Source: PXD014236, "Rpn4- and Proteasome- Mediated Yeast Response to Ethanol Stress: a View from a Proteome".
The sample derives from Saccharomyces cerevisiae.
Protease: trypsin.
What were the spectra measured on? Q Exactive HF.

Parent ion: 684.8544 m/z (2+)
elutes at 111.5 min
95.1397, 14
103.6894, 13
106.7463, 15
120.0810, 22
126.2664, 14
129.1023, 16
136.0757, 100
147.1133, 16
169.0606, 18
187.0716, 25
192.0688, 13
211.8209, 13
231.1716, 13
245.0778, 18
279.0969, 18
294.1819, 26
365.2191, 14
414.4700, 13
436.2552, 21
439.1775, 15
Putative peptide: EGIYDELLAAFK (0.90)
Elemental formula: C64H97N13O20
Calculated monoisotopic mass: 1367.6973 Da
Error: -2.2 ppm
Bonds covered: 5 of 11
Source protein: Magnesium-activated aldehyde dehydrogenase, cytosolic (ALD6, P54115)
Organism: Saccharomyces cerevisiae
Observed mass: 1367.694 Da
Specificity: one end was not made by the enzyme
Residues whose order the peaks leave open: E1-G2, I3-L8
Marked peaks: 120.0810 [F immonium]; 129.1023 [y1-H2O]; 136.0757 [Y immonium]; 147.1133 [y1]; 169.0606 [b2-H2O]; 187.0716 [b2]; 245.0778 [int DE]; 279.0969 [int YD]; 294.1819 [y2]; 365.2191 [y3]; 436.2552 [y4]